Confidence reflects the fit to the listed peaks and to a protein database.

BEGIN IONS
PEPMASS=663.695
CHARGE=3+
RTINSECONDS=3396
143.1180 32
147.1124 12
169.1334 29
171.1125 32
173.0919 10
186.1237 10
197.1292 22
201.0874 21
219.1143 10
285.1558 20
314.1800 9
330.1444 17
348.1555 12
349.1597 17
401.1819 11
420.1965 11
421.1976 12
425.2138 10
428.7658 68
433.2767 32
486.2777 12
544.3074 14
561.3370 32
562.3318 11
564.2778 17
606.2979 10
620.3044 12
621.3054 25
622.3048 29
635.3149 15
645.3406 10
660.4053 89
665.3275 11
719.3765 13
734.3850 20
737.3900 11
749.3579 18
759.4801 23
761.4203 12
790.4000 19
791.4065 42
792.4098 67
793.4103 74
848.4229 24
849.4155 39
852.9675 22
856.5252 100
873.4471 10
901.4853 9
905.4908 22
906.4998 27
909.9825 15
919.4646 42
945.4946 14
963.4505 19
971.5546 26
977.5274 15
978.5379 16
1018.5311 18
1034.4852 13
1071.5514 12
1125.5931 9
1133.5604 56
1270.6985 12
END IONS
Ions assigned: y1 at 147.1124; y4 at 433.2767; y5 at 561.3370; y6 at 660.4053; y7 at 759.4801; y8 at 856.5252; y8++ at 428.7658; y9 at 971.5546; y9++ at 486.2777; y12 at 1270.6985; y16++ at 852.9675; y17++ at 909.9825; y18++ at 945.4946; b2 at 171.1125; b3 at 285.1558; b6 at 606.2979; b7 at 719.3765; b8 at 848.4229; b9 at 919.4646; b10 at 1018.5311; b11 at 1133.5604; y5-NH3 at 544.3074; y11-H2O++ at 562.3318; y17-NH3++ at 901.4853; a2 at 143.1180; PV-CO internal at 169.1334; EA-CO internal at 173.0919; GK internal at 186.1237; PV internal at 197.1292; EA internal at 201.0874; QGK internal at 314.1800; PSHLE internal at 564.2778; PSHLEA internal at 635.3149
First choice: VANPSHLEAVDPVVQGKTK [99%]
PTMs: none; Theoretical neutral mass: 1988.0691 Da; Matched intensity: 58%; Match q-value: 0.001; From protein: 2-oxoglutarate dehydrogenase-like, mitochondrial (Ogdhl, E9Q7L0); Residues: 377-395; Neutral mass: 1988.063 Da; Termini: one end was not made by the enzyme

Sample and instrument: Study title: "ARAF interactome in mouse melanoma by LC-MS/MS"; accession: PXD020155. organism=Mus musculus. Sample details: strain: NRAS-mutated mouse melanoma cells; material: cultured melanoma cells; medium: HAM F-12 with 10% fetal bovine serum; extract: anti-ARAF immunoprecipitation, on-bead tryptic digest. Peptides were generated by digestion with trypsin. Fragmentation was carried out by HCD, with Q Exactive HF-X as the instrument.